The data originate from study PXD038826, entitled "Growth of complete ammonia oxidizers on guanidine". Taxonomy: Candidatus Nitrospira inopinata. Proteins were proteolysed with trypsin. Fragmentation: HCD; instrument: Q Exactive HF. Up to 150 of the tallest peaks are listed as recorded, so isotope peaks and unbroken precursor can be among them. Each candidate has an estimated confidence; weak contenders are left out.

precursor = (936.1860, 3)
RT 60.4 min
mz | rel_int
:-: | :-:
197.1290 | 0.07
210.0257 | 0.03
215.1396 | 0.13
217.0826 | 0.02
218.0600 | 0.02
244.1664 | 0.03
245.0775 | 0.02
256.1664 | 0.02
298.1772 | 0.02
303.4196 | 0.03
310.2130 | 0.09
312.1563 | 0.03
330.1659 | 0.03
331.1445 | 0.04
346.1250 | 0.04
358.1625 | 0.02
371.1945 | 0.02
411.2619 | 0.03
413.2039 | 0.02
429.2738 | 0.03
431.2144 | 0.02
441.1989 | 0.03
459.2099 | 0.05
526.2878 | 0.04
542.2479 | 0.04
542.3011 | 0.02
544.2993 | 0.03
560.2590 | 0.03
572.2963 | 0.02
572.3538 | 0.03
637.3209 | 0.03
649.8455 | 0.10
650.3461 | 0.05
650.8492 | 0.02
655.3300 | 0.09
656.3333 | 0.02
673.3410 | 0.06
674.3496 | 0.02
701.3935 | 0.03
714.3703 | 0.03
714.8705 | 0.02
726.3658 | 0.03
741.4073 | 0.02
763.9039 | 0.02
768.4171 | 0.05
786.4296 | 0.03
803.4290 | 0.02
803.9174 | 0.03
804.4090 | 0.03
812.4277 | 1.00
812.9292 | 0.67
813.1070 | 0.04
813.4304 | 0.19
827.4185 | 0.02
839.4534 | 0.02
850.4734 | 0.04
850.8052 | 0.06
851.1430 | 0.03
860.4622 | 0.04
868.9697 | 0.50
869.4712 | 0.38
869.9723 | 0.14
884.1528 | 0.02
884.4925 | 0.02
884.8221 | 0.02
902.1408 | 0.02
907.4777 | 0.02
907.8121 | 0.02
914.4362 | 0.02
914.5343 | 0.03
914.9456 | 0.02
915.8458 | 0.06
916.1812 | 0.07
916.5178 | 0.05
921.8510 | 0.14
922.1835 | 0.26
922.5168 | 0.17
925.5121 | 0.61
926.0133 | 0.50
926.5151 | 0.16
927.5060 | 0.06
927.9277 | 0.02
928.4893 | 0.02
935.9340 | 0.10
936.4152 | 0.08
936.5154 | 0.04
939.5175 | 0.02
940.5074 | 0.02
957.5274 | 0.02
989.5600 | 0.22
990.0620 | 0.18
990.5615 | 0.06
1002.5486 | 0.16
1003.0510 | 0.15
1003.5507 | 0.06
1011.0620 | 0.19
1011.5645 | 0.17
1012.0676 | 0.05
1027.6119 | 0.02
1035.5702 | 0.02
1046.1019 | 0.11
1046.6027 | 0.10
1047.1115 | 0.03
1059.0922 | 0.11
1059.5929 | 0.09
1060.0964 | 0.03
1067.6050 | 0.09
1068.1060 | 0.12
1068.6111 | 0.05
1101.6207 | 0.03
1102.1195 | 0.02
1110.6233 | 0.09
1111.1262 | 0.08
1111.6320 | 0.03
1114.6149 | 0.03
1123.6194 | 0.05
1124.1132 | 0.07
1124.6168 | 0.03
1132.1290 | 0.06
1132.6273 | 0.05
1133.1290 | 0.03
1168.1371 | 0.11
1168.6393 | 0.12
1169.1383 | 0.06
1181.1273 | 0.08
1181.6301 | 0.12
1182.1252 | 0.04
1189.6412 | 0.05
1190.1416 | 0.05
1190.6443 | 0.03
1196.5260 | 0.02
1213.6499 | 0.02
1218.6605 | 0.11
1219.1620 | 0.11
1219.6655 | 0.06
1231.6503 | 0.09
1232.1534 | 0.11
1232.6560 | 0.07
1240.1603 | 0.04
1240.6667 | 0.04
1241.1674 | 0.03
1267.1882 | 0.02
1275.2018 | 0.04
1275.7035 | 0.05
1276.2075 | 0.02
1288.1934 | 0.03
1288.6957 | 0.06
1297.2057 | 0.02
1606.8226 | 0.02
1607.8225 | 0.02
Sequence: LTLTDELK(carb)LLPVESQRPEEALAAAR
How sure: 0.90
Not ruled out: none in contention
Modifications: carbamylation on K8
Calculated monoisotopic mass: 2805.5236 Da
Matched intensity: 69%
Cleavages seen: 15 of 24
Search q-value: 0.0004
Protein: Putative Outer membrane efflux protein (NITINOP_0713, A0A0S4KR62)
Measured neutral mass: 2805.536 Da
Annotation: 812.4277 -> y15^2, 812.9292 -> y15^2+i, 925.5121 -> y17^2, 868.9697 -> y16^2, 926.0133 -> y17^2+i, 869.4712 -> y16^2+i, 813.4304 -> y15^2+2i, 1011.0620 -> y18^2, 1011.5645 -> y18^2+i, 1002.5486 -> y18-17^2, 926.5151 -> y17^2+2i, 1003.0510 -> y18-17^2+i, 869.9723 -> y16^2+2i, 215.1396 -> b2, 1181.6301 -> y21-17^2+i, 1068.1060 -> y19^2+i, 1232.1534 -> y22-17^2+i, 1059.0922 -> y19-17^2, 649.8455 -> y12^2, 1231.6503 -> y22-17^2, 1067.6050 -> y19^2, 1059.5929 -> y19-17^2+i, 310.2130 -> b3-18, 655.3300 -> b6-18, 1181.1273 -> y21-17^2, 197.1290 -> b2-18, 1232.6560 -> y22-17^2+2i, 1124.1132 -> y20-17^2+i, 1132.1290 -> y20^2, 1003.5507 -> y18-17^2+2i, 1288.6957 -> y23-17^2+i, 673.3410 -> b6, 459.2099 -> internal-LTDE, 768.4171 -> b7-18, 1123.6194 -> y20-17^2, 1132.6273 -> y20^2+i, 1190.1416 -> y21^2+i, 1012.0676 -> y18^2+2i, 650.3461 -> y12^2+i, 1068.6111 -> y19^2+2i, 1189.6412 -> y21^2, 346.1250 -> internal-TDE, 1240.6667 -> y22^2+i, 1182.1252 -> y21-17^2+2i, 1240.1603 -> y22^2, 526.2878 -> b5-18, 860.4622 -> y16-17^2, 803.9174 -> y15-17^2, 1060.0964 -> y19-17^2+2i, 411.2619 -> b4-18, 544.2993 -> b5, 1190.6443 -> y21^2+2i, 701.3935 -> y7, 1288.1934 -> y23-17^2, 572.3538 -> y6, 786.4296 -> b7, 429.2738 -> b4, 330.1659 -> internal-LTD, 1133.1290 -> y20^2+2i, 1124.6168 -> y20-17^2+2i, 714.3703 -> y13^2, 1241.1674 -> y22^2+2i, 312.1563 -> internal-LTD-18, 656.3333 -> b6-18+i, 431.2144 -> internal-TLTD, 1607.8225 -> y15-17+i, 940.5074 -> b8-17, 256.1664 -> internal-ALA, 1606.8226 -> y15-17, 939.5175 -> b8-18, 674.3496 -> b6+i, 803.4290 -> y15-18^2, 763.9039 -> y14^2, 358.1625 -> internal-DEL, 413.2039 -> internal-PVES, 714.8705 -> y13^2+i, 245.0775 -> internal-DE, 217.0826 -> internal-TD, 542.3011 -> y10^2, 650.8492 -> y12^2+2i, 957.5274 -> b8